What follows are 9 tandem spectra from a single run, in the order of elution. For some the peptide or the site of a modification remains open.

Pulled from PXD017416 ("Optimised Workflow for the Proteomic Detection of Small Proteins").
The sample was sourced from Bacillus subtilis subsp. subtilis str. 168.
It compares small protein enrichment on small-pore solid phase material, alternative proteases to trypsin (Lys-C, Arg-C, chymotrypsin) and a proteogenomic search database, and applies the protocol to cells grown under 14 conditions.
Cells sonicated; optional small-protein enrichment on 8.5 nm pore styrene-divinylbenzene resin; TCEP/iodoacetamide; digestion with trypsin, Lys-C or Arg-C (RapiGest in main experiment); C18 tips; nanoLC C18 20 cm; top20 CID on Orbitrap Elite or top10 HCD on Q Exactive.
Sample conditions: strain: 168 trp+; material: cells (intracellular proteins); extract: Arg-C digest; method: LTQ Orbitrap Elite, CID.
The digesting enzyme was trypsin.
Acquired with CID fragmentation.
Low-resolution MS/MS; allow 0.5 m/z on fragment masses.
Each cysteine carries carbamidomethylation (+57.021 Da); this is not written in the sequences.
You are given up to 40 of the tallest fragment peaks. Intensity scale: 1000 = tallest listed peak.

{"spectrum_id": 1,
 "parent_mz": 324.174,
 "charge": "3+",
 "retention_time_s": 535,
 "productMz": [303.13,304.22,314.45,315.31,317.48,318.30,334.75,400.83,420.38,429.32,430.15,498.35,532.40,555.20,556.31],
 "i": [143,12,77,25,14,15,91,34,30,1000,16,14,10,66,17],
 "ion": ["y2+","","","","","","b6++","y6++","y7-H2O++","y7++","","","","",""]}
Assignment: IGRPEDQR (likely, 75%)

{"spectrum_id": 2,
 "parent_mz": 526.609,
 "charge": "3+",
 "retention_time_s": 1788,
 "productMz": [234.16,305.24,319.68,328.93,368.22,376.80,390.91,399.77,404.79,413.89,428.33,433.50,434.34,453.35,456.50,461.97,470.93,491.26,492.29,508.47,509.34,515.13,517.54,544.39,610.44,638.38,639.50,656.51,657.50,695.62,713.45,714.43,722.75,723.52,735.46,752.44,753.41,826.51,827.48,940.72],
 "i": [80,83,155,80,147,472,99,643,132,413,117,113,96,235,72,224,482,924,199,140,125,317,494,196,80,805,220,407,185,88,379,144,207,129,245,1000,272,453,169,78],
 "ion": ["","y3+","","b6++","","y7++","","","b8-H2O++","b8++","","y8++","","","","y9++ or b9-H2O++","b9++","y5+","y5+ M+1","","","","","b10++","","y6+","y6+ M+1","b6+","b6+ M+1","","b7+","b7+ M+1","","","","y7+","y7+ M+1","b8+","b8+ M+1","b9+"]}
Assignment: VKGELEGINFGESAK (confident, 99%)

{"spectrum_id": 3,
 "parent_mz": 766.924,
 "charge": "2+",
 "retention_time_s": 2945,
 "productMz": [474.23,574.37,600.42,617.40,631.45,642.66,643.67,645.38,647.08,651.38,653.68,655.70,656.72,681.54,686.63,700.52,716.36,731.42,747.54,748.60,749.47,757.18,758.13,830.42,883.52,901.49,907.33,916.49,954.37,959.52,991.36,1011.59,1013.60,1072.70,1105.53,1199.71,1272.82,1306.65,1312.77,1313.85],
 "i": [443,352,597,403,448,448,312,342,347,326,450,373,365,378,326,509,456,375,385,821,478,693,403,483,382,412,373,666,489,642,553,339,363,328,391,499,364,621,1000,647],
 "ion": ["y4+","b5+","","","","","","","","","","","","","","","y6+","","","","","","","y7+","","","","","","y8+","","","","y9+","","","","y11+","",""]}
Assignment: LISFLQ[Deamidated]NELNVNK (confident, 98%)

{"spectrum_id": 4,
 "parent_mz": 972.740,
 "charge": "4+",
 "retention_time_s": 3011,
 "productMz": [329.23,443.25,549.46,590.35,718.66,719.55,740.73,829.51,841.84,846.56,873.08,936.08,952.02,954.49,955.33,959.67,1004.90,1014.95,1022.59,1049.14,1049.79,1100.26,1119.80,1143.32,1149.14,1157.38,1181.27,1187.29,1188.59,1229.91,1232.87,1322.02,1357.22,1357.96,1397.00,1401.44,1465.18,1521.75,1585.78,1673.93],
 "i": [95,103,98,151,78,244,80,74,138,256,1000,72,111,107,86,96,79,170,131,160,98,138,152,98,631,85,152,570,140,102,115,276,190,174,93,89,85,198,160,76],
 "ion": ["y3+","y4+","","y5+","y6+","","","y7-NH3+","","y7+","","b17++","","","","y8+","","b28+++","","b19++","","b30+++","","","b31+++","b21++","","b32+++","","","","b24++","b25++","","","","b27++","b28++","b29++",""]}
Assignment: LLEDAAADPEKPISEYKLLSEEEAASQIQQFNPGR as its M+1 isotope (possible, 60%); or LLEDAAADPEKPISEYKLLSEEEAASQ[Deamidated]IQQFNPGR (unlikely, 30%)
The extra dalton could be deamidation or an isotope peak.

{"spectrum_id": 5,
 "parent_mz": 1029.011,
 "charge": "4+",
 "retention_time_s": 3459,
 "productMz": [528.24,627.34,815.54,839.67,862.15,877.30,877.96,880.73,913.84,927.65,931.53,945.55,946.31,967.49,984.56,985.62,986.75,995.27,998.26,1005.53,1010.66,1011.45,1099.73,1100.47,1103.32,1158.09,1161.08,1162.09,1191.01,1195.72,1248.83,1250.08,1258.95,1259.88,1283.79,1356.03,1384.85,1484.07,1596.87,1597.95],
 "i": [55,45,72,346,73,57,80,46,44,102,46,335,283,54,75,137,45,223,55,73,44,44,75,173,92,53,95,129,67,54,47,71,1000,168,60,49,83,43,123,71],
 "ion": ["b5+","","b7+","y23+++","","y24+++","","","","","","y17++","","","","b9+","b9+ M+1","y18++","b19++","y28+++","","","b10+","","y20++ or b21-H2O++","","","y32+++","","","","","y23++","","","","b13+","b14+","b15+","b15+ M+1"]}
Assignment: ISPMVTWGINPGMVLPVDSEVPAPESFSAEDDKKEAIR as its M+1 isotope (likely, 75%); or ISPMVTWGIN[Deamidated]PGMVLPVDSEVPAPESFSAEDDKKEAIR (unlikely, 15%)
The extra dalton could be deamidation or an isotope peak.

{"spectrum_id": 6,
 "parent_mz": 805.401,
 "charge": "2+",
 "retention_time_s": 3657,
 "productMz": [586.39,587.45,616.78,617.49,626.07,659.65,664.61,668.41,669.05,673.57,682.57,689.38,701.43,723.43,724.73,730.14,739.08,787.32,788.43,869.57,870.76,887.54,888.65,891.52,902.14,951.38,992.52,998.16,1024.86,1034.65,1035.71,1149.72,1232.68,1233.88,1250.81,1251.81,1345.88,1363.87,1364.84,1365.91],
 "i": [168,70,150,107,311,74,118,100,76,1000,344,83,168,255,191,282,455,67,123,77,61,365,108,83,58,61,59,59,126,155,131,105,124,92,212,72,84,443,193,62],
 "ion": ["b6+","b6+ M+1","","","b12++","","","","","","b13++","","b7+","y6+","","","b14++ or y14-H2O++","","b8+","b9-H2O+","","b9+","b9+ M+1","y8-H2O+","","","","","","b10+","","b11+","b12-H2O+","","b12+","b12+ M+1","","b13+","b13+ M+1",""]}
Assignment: DATKAVDSVFDTILD (confident, 99%)

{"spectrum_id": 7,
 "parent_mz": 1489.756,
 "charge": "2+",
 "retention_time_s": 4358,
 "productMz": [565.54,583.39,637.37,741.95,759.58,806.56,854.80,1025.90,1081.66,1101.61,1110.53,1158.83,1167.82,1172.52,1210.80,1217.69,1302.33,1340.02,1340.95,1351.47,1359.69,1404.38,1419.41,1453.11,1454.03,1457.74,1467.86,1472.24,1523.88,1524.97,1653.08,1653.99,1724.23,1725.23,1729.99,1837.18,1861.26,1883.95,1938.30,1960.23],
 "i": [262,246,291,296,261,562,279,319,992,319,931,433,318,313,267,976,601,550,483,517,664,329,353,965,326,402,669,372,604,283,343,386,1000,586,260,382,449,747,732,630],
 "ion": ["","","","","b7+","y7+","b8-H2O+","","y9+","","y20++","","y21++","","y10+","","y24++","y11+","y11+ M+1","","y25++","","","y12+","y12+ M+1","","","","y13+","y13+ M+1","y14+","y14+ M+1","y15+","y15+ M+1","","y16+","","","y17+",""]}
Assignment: MENGIVDLPATLAEALEEFKSNEVMVK as its M+1 isotope (likely, 75%); or MEN[Deamidated]GIVDLPATLAEALEEFKSNEVMVK (unlikely, 25%)
The extra dalton could be deamidation or an isotope peak.

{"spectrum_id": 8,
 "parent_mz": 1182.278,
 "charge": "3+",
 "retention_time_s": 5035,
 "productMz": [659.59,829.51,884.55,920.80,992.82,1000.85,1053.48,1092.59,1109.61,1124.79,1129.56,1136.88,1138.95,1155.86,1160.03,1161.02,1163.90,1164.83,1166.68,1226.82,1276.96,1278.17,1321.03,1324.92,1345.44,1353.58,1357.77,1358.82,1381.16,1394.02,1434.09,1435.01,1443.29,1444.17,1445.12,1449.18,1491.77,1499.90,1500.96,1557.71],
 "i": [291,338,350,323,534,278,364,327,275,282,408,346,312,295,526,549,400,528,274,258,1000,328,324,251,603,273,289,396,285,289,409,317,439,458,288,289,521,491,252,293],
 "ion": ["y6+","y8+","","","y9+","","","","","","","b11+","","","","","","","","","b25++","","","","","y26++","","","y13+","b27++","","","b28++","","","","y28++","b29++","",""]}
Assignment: AYEAGAFEAILLRDGVVTEGTSSN[Deamidated]VYAVINGTVR as its M+1 isotope (possible, 45%)

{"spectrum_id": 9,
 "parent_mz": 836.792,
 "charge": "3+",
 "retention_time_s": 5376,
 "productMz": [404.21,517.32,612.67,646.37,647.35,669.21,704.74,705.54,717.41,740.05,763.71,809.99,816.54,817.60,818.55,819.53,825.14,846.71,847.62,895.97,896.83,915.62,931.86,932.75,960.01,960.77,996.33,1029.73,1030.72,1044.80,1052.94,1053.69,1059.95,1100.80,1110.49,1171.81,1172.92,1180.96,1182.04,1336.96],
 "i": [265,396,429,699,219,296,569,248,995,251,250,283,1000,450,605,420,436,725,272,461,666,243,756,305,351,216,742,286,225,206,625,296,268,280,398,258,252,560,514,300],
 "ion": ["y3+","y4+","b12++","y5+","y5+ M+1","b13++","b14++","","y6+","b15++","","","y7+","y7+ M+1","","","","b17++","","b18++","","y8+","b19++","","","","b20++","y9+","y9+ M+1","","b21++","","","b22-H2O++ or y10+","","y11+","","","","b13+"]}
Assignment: AIVVQEAQKQAGIAANVVAEINDR as its M+1 isotope (probable, 85%)